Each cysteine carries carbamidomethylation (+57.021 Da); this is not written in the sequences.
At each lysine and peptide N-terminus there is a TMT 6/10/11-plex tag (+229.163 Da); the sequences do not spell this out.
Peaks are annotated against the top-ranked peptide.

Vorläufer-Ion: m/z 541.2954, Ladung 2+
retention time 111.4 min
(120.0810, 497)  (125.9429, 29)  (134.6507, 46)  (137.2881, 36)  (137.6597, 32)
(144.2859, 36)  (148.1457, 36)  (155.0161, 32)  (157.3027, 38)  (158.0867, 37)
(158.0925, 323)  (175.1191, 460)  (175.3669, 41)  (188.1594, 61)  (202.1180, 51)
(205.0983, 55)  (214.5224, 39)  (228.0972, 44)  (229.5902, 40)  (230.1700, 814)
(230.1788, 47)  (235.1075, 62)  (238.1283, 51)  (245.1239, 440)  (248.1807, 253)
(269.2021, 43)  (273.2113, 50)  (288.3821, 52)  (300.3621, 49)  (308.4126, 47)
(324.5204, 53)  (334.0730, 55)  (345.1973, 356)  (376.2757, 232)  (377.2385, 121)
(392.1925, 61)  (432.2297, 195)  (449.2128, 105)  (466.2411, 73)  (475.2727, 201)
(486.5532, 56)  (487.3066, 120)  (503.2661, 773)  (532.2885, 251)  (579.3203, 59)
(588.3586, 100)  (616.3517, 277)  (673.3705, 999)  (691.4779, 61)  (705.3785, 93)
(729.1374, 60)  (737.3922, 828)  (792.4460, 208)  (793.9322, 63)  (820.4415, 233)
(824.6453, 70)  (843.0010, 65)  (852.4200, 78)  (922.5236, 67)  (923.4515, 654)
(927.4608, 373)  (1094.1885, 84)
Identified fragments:
175.1191,y1 +R
466.2411,y4 +GFS
579.3203,y5 +I
737.3922,y7 +SA
345.1973,b1 +D
432.2297,b2 +S
503.2661,b3 +A
616.3517,b4 +I
673.3705,b5 +G
820.4415,b6 +F
158.0925,y1-NH3
245.1239,y2-NH3
392.1925,y3-NH3
449.2128,y4-NH3
475.2727,a3
588.3586,a4
792.4460,a6
532.2885,precursor-H2O^2
205.0983,internal GF
235.1075,internal FS
120.0810,imm F
230.1700,tag ion
Leading candidate: DSAIGFSR, 99%
Mods: only the fixed ones | Theoretical neutral mass: 1080.5767 Da | Explained intensity: 68% | Backbone bonds with an ion: 7 of 7 | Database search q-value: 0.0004 | Taxon: Homo sapiens | Measured neutral mass: 1080.576 Da | Stretches of unproven order: none

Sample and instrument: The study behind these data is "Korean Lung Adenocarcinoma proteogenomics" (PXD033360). Sampled organism(s): Homo sapiens. Sample conditions: material: lung tissue; clinical group: never-smoker lung adenocarcinoma without EGFR or ALK alteration; extract: tryptic peptides, high-pH reversed-phase fraction, global proteome; fraction: 8. Enzymatic digestion was performed using trypsin. The measurements used Q Exactive as the mass spectrometer and HCD for fragmentation.